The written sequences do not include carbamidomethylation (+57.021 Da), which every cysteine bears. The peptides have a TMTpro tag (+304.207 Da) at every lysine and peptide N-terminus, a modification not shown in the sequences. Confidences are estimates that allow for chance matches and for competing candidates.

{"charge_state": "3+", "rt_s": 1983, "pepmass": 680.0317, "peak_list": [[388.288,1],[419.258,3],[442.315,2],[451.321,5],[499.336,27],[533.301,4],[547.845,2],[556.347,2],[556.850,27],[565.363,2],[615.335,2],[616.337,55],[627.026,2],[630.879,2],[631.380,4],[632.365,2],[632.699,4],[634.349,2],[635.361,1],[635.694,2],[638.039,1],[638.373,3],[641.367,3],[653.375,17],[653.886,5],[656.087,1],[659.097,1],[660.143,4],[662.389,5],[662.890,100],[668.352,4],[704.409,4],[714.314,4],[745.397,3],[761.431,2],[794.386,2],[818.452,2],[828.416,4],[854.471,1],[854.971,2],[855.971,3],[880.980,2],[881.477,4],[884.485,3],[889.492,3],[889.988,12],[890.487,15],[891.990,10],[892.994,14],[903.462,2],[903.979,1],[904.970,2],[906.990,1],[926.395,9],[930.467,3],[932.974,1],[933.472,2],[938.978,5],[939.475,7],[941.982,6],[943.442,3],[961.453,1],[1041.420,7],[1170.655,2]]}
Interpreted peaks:
662.890,y6²⁺
616.337,b3-H3PO4
499.336,y3²⁺
556.850,y4²⁺
926.395,b5
1041.420,b6
653.886,y6-H2O²⁺
451.321,y1
714.314,b3
828.416,b5-H3PO4
704.409,y7-H3PO4²⁺
533.301,b2
943.442,b6-H3PO4
419.258,b1
745.397,b8-H3PO4²⁺
761.431,y8-H3PO4²⁺
794.386,b8²⁺
442.315,y2²⁺
547.845,y4-H2O²⁺
Peptide candidates:
1. NNT[Phospho]PDDNKK (confidence 99%)
Mods: phosphorylation on T3; Precursor error: +0.9 ppm; Backbone bonds with an ion: 7 of 8; From protein: RNA-binding protein, putative (PF3D7_1110400, Q8IIQ7); Residues: 678-686; Neutral mass: 2037.073 Da; Residues the ladder does not order: P4-D5

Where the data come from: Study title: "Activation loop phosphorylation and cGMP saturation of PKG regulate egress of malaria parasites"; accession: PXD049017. The sample originates from Plasmodium falciparum 3D7. Conditions of this sample: strain: 3D7; material: schizonts; treatment: compound 2 for 2 h then washout for 15 min; extract: phosphopeptides (SMOAC TiO2 and Fe-NTA), high pH reversed-phase fraction; tmt mix: PKG-GFP control, pkg T695A and pkg T695E lines (rapamycin treated), 3 biological x 2 technical replicates; fraction: 4. Cleaved with trypsin. Tandem mass spectra were obtained on Orbitrap Eclipse by means of CID fragmentation.